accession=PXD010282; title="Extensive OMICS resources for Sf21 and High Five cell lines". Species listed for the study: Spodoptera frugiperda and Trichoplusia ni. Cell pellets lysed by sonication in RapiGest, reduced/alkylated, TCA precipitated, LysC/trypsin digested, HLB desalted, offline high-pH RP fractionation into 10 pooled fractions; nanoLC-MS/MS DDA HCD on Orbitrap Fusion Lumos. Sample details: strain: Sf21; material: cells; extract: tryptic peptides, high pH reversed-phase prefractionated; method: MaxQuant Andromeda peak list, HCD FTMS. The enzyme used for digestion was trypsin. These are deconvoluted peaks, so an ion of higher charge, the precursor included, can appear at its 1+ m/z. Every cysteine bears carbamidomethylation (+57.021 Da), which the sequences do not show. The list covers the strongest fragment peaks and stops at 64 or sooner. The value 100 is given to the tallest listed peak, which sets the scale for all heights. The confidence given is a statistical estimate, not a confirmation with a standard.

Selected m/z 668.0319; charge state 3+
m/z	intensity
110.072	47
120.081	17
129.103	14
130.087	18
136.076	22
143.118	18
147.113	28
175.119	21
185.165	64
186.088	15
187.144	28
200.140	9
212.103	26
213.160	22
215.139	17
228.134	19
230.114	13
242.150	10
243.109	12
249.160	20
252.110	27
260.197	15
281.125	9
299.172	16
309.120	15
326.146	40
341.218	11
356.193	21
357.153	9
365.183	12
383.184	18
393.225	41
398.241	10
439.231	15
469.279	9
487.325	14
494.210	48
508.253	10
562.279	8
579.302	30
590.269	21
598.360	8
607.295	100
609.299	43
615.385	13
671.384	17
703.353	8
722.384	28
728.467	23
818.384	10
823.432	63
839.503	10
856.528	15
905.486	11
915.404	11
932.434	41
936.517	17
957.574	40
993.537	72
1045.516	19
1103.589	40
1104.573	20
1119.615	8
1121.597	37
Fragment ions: 110.072: immonium H, 129.103: y1-H2O, 130.087: y1-NH3, 147.113: y1, 187.144: y3^2, 252.110: b2, 260.197: y2, 326.146: internal PNN, 341.218: internal NLI, 356.193: internal NQL, 357.153: internal NNQ, 439.231: internal LPNN, 469.279: internal LQNL, 487.325: y4, 494.210: b4, 579.302: a5, 590.269: b5-NH3, 598.360: y5-NH3, 607.295: b5, 615.385: y5, 728.467: y6, 818.384: b7, 839.503: y7-NH3, 856.528: y7, 915.404: b8-NH3, 932.434: b8, 957.574: y8, 1045.516: b9
Sequence: HNNQLPNNLTQLQNLIK (confident)
Mods: none | Precursor error: -0.8 ppm | Matched intensity: 46% | Bonds covered: 13 of 16 | Observed mass: 2001.074 Da